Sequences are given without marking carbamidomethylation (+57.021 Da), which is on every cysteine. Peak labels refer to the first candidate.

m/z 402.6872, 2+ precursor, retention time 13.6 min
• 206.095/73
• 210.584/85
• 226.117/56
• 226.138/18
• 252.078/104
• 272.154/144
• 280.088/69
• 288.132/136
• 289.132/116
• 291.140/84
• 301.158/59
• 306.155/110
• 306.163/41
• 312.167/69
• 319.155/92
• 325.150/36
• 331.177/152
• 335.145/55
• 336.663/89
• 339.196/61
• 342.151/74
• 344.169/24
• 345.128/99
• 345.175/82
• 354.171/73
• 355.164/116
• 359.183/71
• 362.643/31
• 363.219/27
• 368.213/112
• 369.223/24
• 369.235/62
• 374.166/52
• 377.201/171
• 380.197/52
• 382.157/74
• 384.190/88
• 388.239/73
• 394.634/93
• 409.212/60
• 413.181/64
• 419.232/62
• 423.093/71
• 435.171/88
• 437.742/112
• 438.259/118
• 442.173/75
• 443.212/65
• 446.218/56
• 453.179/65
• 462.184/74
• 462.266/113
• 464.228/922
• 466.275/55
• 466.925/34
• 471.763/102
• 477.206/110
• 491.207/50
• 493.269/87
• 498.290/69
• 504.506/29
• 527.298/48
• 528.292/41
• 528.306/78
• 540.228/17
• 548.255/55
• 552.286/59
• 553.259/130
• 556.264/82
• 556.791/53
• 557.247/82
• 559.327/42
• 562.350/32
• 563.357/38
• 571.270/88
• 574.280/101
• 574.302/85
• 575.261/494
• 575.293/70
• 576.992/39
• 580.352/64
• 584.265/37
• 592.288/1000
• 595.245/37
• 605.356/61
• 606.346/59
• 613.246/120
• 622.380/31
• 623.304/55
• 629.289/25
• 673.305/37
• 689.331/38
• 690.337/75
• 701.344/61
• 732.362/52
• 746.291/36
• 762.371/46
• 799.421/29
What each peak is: y2 (306.163), y3 (377.201), y4 (464.228), y5 (592.288), y6 (689.331), y6^2 (345.175), y2-17 (289.132), y4-18 (446.218), y5-18 (574.280), y5-17 (575.261), y5-17^2 (288.132), y6-17^2 (336.663), int. PQSA (384.190)
Match: DPQSAMR
Posterior probability: 0.99
Chemical formula: C31H53N11O12S
Bond coverage: 5 of 6
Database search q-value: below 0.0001
Species: Caulobacter vibrioides
Measured neutral mass: 803.360 Da

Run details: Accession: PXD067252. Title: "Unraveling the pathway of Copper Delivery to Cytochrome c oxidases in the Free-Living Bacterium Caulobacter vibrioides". Source organism: Caulobacter vibrioides NA1000. Sample conditions: strain: NA1000; material: whole cells. Proteins were subjected to digestion with trypsin. These spectra were measured on timsTOF Pro.